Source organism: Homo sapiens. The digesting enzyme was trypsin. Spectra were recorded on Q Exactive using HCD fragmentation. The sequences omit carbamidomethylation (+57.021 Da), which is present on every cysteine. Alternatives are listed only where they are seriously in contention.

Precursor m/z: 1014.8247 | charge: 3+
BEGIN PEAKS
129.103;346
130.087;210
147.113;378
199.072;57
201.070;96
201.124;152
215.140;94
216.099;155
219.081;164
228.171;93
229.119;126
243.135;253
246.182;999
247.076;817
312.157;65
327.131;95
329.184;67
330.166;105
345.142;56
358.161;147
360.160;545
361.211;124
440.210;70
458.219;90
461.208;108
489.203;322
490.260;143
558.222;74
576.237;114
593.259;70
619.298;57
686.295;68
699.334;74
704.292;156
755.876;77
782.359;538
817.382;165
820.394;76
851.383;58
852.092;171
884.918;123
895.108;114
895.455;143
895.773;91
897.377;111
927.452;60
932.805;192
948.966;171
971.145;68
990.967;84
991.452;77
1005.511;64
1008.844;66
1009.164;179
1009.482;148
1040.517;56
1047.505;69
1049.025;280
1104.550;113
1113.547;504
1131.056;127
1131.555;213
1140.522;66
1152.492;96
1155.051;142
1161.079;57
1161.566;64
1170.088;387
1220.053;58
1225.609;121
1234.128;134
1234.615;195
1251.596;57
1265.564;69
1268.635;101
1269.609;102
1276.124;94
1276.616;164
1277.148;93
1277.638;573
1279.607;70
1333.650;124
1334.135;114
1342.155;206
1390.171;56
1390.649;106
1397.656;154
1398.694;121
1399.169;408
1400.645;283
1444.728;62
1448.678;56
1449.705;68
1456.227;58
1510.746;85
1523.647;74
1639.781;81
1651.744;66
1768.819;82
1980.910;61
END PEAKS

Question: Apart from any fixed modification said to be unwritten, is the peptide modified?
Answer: Yep: deamidation on N20.

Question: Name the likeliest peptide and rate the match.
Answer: MDLESQIESLKEELGSLSRN[Deamidated]YEEDVK (confidence 98%)

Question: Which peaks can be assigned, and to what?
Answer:
147.11  y_1
246.18  y_2
361.21  y_3
619.30  y_5
782.36  y_6
1140.52  y_9
1397.66  y_12
699.33  y_12++
1510.75  y_13
755.88  y_13++
1639.78  y_14
820.39  y_14++
1768.82  y_15
884.92  y_15++
948.97  y_16++
1005.51  y_17++
1049.03  y_18++
1113.55  y_19++
1170.09  y_20++
1234.13  y_21++
1277.64  y_22++
1342.16  y_23++
895.11  y_23+++
1398.69  y_24++
932.81  y_24+++
971.15  y_25+++
247.08  b_2
360.16  b_3
489.20  b_4
576.24  b_5
704.29  b_6
817.38  b_7
1131.06  b_20++
1448.68  b_25++
129.10  y_1-H2O
130.09  y_1-NH3
228.17  y_2-H2O
1040.52  y_18-NH3++
1104.55  y_19-H2O++
1161.08  y_20-H2O++
1161.57  y_20-NH3++
1225.61  y_21-NH3++
1268.64  y_22-H2O++
1333.65  y_23-NH3++
558.22  b_5-H2O
219.08  a_2
461.21  a_4
201.12  int. SL
215.14  int. LE-CO
216.10  int. SQ
229.12  int. DL
243.14  int. LE
312.16  int. LES-H2O
327.13  int. ESQ-H2O
329.18  int. SQI
330.17  int. LES
345.14  int. ESQ
358.16  int. DLE
1131.56  b_20++ isotope